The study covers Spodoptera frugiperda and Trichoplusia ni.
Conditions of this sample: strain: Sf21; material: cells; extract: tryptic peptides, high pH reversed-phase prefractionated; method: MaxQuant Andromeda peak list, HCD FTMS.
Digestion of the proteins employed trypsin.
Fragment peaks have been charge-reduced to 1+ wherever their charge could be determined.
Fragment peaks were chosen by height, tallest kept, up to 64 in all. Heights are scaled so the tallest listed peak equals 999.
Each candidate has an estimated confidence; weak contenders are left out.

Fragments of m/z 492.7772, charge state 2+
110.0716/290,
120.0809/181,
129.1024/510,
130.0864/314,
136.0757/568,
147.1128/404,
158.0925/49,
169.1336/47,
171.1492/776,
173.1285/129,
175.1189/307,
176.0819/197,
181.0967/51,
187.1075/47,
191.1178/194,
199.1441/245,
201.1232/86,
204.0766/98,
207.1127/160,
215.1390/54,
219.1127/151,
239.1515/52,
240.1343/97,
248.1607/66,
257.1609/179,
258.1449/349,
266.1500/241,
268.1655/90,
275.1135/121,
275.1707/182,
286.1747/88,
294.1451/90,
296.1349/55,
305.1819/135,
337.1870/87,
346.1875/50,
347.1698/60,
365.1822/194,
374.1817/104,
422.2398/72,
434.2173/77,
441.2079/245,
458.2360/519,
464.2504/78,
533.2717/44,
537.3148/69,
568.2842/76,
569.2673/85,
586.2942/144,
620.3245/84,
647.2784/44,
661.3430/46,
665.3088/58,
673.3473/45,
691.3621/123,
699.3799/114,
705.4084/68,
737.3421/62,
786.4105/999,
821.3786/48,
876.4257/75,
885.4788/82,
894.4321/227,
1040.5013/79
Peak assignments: 158.0925 y1-NH3+ | 171.1492 a2+ | 175.1189 y1+ | 199.1441 b2+ | 268.1655 b3-H2O+ | 286.1747 b3+ | 441.2079 y4-NH3+ | 458.2360 y4+ | 568.2842 y5-H2O+ | 569.2673 y5-NH3+ | 586.2942 y5+ | 699.3799 y6+ | 786.4105 y7+ | 885.4788 y8+
Best match: VVSLQPGER (secure)
Explained intensity: 36% | Bond coverage: 6 of 8 | Observed mass: 983.540 Da | Order not shown by the fragments: P6-E8